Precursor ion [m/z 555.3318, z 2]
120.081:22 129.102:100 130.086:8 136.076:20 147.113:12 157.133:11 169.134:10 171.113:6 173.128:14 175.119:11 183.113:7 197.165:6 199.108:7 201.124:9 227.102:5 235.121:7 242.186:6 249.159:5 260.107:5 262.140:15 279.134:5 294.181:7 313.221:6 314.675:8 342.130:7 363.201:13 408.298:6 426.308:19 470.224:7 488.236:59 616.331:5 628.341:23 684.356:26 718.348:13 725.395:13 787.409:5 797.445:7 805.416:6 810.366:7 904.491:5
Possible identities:
  ALKIPVPEDK 0.99
Modifications: none | Formula: C51H88N12O15 | Calculated monoisotopic mass: 1108.6492 Da | Error: -0.1 ppm | Precursor neutral mass: 1108.649 Da | Specificity: one end was not made by the enzyme
Explained peaks:
| m/z | ion |
|---|---|
| 129.102 | y1-18 |
| 130.086 | y1-17 |
| 147.113 | y1 |
| 157.133 | a2 |
| 262.140 | y2 |
| 294.181 | int(PVP) |
| 313.221 | b3 |
| 342.130 | int(PED) |
| 408.298 | b4-18 |
| 426.308 | b4 |
| 470.224 | y4-18 |
| 488.236 | y4 |
| 684.356 | y6 |
| 797.445 | y7 |

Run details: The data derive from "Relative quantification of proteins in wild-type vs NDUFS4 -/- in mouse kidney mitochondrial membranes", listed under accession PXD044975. The sample analysed here came from Mus musculus. The study examines how loss of complex I subunit NDUFS4, in a mouse model of Leigh syndrome, affects complex I structure, assembly and function. This dataset gives label-free relative quantification of proteins in kidney mitochondrial membranes from wild-type and ndufs4 knockout littermates, with repeated injections of one sample per genotype. Sample details: material: kidney mitochondrial membranes; genotype: Ndufs4 knockout (-/-); health: Leigh syndrome model; time: age 4-5 weeks. The digest was prepared with trypsin. How were the spectra acquired? On Q Exactive HF, using HCD.